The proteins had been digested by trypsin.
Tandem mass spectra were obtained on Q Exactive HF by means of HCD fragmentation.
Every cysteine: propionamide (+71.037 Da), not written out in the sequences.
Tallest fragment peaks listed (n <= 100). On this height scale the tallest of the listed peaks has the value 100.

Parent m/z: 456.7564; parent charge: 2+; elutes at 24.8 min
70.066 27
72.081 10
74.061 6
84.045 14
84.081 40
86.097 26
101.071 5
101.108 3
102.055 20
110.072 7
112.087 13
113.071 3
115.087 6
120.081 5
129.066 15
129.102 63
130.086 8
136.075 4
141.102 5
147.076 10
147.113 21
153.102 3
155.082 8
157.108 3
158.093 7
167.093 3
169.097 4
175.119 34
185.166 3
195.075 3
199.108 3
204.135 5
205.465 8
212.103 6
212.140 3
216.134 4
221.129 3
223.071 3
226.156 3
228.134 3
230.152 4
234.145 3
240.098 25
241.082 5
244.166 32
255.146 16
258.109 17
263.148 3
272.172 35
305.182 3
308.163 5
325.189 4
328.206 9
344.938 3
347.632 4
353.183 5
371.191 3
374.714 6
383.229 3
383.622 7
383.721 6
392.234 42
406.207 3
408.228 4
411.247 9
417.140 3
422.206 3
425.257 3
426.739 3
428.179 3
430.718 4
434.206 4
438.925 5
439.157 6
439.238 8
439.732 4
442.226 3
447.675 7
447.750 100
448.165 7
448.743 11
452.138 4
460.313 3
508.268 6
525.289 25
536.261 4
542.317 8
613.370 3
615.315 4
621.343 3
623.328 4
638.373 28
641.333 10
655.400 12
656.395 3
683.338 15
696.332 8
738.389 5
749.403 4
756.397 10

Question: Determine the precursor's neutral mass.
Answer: Taking the proton mass 1.00728 off the m/z and then multiplying by 2 gives 911.498 Da.

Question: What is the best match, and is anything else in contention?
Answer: {"EQLNRPR": "strong, 95%"}

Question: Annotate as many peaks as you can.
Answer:
70.066 → immonium P
84.045 → immonium E-H2O
86.097 → immonium L/I
101.071 → immonium Q
102.055 → a1
112.087 → immonium R-NH3
157.108 → y1-H2O
158.093 → y1-NH3
175.119 → y1
228.134 → int. LN
240.098 → b2-H2O
241.082 → b2-NH3
255.146 → y2-NH3
258.109 → b2
263.148 → y4-NH3²⁺
272.172 → y2
328.206 → y5²⁺
353.183 → b3-H2O
371.191 → b3
383.721 → y6-NH3²⁺
392.234 → y6²⁺
411.247 → y3-NH3
447.750 → parent-H2O²⁺
525.289 → y4-NH3
542.317 → y4
623.328 → b5-H2O
638.373 → y5-NH3
641.333 → b5
655.400 → y5
738.389 → b6